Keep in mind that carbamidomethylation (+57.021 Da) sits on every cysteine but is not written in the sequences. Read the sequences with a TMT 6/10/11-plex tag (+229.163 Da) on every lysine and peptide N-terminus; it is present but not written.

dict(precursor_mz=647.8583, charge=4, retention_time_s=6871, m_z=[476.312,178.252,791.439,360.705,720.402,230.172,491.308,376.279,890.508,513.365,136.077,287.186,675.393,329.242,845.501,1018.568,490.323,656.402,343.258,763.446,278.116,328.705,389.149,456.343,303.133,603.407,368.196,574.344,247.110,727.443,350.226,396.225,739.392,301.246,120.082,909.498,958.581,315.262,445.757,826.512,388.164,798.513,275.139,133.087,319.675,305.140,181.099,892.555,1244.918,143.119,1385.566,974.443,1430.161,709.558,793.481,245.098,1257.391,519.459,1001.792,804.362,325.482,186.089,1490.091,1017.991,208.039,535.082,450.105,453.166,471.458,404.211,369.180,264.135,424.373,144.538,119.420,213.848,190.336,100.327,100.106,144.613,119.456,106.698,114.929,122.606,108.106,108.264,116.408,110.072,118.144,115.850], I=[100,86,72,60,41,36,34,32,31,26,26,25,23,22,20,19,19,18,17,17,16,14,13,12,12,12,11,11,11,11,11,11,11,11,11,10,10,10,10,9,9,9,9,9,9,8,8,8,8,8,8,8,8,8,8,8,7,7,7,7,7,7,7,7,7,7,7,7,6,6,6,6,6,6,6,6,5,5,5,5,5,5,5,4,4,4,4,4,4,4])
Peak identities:
376.279,y_1
491.308,y_2
319.675,y_3^2
739.392,y_4
909.498,y_6
329.242,b_1
476.312,b_2
720.402,b_4
791.439,b_5
890.508,b_6
1018.568,b_7
574.344,y_3-64
675.393,y_4-64
845.501,y_6-64
958.581,y_7-64
656.402,b_4-64
727.443,b_5-64
826.512,b_6-64
301.246,a_1
763.446,a_5
120.082,immonium F
136.077,immonium Y
230.172,whole tag
Best hit: VFPM(+15.99)AVQYNASLIGLTM(+15.99)DK 0.99
PTMs: oxidation on M4 and oxidation on M17
Precursor mass error: +9.5 ppm
Matched intensity: 46%
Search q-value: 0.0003
Protein: Dihydropteroate synthase DHPS (Dhaf_2792, B8FX97)
Protein's organism: Desulfitobacterium hafniense
Precursor neutral mass: 2587.404 Da

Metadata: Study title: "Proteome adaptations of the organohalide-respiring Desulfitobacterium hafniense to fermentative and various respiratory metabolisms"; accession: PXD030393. The sample analysed here came from Desulfitobacterium hafniense DCB-2. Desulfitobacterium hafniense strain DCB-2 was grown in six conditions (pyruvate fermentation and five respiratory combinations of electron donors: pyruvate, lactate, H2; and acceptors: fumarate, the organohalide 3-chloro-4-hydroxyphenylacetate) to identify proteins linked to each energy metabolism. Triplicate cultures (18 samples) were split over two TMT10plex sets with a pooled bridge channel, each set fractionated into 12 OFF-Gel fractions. Protease for the digest: trypsin. Spectra were acquired by HCD fragmentation; the instrument was Orbitrap Fusion Lumos.